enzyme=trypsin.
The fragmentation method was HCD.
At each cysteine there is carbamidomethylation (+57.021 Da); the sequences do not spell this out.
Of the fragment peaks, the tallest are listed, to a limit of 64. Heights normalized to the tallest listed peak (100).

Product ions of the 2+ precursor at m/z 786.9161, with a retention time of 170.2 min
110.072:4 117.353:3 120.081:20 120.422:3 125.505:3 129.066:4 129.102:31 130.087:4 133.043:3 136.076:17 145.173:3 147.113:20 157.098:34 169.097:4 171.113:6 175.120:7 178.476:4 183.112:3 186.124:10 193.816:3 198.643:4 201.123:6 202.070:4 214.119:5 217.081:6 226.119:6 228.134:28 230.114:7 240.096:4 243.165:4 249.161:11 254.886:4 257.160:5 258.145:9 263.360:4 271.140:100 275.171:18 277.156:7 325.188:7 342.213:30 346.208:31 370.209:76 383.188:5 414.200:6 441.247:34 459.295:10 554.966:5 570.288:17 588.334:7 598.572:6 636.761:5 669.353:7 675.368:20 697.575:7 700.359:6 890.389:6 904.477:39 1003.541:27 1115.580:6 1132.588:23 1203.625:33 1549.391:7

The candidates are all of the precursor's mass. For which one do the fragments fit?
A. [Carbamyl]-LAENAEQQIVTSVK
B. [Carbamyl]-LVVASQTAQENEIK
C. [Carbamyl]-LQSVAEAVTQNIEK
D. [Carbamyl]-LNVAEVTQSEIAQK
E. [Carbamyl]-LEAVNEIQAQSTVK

[Carbamyl]-LNVAEVTQSEIAQK, choice D. How many b and y ions match? 3 for A, 2 for B, 2 for C, 16 for D and 4 for E.

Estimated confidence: firm
Assignments:
- 147.113: y1
- 275.171: y2
- 346.208: y3
- 459.295: y4
- 588.334: y5
- 675.368: y6
- 904.477: y8
- 1003.541: y9
- 1132.588: y10
- 1203.625: y11
- 157.098: b1
- 271.140: b2
- 370.209: b3
- 441.247: b4
- 570.288: b5
- 669.353: b6
- 130.087: y1-NH3
- 257.160: y2-H2O
- 258.145: y2-NH3
- 700.359: y13-NH3(2+)
- 129.102: a1
- 342.213: a3
- 171.113: int(VA)
- 183.112: int(VT-H2O)
- 186.124: int(NV-CO)
- 201.123: int(VT)
- 214.119: int(NV)
- 217.081: int(SE)
- 230.114: int(TQ)
- 414.200: int(NVAE)